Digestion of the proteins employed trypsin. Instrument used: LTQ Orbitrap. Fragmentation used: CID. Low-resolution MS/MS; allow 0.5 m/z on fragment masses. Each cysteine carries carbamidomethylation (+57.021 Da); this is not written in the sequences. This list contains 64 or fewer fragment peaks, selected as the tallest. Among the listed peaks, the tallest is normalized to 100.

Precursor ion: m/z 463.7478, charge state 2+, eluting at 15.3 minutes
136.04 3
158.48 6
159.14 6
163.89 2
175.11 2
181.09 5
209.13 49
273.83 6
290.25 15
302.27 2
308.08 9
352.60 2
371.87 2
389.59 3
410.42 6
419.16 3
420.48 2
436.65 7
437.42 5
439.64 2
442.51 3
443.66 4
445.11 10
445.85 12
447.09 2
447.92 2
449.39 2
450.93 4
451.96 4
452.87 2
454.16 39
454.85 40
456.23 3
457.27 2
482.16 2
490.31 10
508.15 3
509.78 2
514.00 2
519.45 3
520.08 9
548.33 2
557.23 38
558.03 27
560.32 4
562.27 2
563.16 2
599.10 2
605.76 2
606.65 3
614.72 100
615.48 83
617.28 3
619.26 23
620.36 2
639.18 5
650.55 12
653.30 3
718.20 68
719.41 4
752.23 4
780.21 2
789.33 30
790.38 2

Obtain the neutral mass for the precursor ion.
With 1.00728 as the proton mass, (m/z − 1.00728) × 2 = 925.481 Da.

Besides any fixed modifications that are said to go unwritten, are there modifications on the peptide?
No reportable modification.

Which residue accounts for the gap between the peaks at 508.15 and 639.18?
The interval measures 131.03 and matches methionine (M), residue mass 131.04.

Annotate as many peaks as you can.
718.20	y6
209.13	b2
454.85	parent-H2O(2+)
789.33	y7
619.26	y5
290.25	b3-H2O
490.31	y4
308.08	b3
181.09	a2
639.18	b6
752.23	b7
508.15	b5
175.11	y1
620.36	y5 13C
790.38	y7 13C

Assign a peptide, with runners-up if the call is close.
HAVEAMIR
Match confidence: 99%
Next best: none found